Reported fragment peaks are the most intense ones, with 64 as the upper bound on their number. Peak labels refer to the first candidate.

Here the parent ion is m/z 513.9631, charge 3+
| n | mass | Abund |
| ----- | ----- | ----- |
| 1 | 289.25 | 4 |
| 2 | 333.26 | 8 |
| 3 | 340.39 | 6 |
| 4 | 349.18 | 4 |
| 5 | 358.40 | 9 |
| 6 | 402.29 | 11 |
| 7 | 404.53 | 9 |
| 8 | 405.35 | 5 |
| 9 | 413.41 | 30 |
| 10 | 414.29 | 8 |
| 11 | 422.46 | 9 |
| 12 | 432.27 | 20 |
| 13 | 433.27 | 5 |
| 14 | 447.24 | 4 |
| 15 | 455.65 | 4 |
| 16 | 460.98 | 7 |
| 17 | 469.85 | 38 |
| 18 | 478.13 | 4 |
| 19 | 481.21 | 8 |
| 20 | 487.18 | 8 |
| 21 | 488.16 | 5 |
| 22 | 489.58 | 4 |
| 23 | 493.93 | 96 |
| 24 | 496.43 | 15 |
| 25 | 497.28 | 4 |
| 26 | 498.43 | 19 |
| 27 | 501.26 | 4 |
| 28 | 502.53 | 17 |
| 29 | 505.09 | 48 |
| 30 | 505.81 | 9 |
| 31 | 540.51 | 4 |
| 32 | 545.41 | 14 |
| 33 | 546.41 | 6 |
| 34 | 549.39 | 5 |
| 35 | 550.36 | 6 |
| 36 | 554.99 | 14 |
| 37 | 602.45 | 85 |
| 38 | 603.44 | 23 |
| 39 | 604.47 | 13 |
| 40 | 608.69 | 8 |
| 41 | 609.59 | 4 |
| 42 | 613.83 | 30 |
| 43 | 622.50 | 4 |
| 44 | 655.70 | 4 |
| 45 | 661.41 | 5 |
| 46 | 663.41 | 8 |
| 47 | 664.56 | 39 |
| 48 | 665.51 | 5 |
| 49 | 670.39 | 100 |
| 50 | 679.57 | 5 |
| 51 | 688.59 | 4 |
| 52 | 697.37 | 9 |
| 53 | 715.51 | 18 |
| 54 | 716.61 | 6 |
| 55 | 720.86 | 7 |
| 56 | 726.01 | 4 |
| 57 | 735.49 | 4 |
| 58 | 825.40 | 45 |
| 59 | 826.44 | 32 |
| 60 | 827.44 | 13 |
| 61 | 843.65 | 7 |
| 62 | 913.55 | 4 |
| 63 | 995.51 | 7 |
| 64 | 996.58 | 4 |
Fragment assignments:
  333.26 y3
  432.27 y4
  545.41 y5
  602.45 y6
  715.51 y7
  358.40 y7^2
  843.65 y8
  422.46 y8^2
  664.56 y13^2
  720.86 y14^2
  481.21 b5
  825.40 b8
  469.85 b9^2
  995.51 b10
  498.43 b10^2
  554.99 b11^2
  550.36 b6-18
  413.41 b8^2 or y8-18^2
  697.37 b7 or b14^2
  433.27 y4+i
  546.41 y5+i
  603.44 y6+i
  716.61 y7+i
  996.58 b10+i
Candidate peptides:
* VIGPNSEQLGIVSVK: 99%
PTMs: none
Cleavages seen: 9 of 14
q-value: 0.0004
Precursor neutral mass: 1538.867 Da

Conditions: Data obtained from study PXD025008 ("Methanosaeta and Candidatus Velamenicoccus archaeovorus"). Conditions of this sample: run type: fraction series; organism: Methanosaeta and Candidatus Velamenicoccus archaeovorus (enrichment culture); material: cells; medium: methanogenic medium with limonene as carbon source; fraction: gel slice 10. Cleavage enzyme: trypsin. Instrument: LTQ Orbitrap Velos, CID. MS2 resolution: low (0.5 m/z tolerance).